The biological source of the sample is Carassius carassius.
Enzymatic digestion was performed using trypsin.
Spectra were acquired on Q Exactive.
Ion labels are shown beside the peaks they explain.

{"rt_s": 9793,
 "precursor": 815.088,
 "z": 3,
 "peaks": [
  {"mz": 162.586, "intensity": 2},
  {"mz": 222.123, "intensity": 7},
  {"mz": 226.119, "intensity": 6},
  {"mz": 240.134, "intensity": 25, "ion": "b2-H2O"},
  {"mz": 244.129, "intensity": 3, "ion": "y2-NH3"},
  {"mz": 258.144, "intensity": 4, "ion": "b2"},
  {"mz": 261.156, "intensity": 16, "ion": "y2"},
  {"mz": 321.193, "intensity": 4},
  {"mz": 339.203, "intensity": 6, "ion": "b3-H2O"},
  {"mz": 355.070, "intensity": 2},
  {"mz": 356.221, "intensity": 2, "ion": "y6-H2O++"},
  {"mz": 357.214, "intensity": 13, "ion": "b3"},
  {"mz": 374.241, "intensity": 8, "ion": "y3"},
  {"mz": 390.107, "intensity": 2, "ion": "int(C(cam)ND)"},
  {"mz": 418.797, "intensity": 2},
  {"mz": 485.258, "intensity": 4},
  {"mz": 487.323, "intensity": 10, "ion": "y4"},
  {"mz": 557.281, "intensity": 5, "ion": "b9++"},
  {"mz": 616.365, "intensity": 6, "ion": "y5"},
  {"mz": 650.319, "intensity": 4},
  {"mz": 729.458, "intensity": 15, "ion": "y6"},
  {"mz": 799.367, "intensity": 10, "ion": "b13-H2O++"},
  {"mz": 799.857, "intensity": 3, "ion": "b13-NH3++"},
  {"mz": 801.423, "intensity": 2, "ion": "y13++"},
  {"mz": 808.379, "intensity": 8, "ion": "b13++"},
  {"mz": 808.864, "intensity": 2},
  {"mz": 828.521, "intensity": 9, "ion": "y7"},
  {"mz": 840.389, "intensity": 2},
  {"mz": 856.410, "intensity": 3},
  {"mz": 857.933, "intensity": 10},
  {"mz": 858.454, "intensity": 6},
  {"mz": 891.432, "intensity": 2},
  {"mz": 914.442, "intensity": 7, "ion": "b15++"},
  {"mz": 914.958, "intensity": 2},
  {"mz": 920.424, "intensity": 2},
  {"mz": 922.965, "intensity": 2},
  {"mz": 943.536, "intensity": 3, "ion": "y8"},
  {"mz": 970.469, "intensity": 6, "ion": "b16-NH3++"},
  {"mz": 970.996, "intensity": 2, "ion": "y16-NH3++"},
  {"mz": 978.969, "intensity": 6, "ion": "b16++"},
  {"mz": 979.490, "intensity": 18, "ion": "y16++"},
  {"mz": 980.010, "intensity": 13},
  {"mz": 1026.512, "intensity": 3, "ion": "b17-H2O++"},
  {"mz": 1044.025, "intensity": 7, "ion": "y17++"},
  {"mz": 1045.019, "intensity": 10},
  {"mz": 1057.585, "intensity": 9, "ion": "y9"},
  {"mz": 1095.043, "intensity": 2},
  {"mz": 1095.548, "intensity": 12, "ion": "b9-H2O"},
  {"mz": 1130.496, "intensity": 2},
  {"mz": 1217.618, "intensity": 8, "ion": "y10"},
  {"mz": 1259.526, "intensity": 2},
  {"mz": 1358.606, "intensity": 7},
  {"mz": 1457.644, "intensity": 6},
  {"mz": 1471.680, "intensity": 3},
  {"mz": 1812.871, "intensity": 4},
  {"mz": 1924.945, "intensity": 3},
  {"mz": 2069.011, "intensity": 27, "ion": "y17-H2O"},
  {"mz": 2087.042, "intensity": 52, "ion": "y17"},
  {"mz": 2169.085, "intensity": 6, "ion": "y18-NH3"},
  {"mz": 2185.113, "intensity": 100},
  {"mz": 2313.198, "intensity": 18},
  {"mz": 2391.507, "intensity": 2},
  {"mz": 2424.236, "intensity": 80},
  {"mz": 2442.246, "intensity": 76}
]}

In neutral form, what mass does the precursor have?
The expression (m/z − 1.00728) × 3 evaluates to 2442.242 Da.

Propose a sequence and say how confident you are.
1) EKVENELRDIC(cam)NDVLELLNK, 0.99

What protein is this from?
14-3-3 protein zeta-like (LOC113117373, A0A6P6R7I9, Carassius auratus), residues 84 to 103.

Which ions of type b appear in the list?
b2, b3, b9, b13, b15 and b16.

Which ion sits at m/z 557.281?
The peak at m/z 557.281 is assigned to b9++, which represents the first 9 residues (EKVENELRD), charge 2+.

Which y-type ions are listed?
y2, y3, y4, y5, y6, y7, y8, y9, y10, y13, y16 and y17.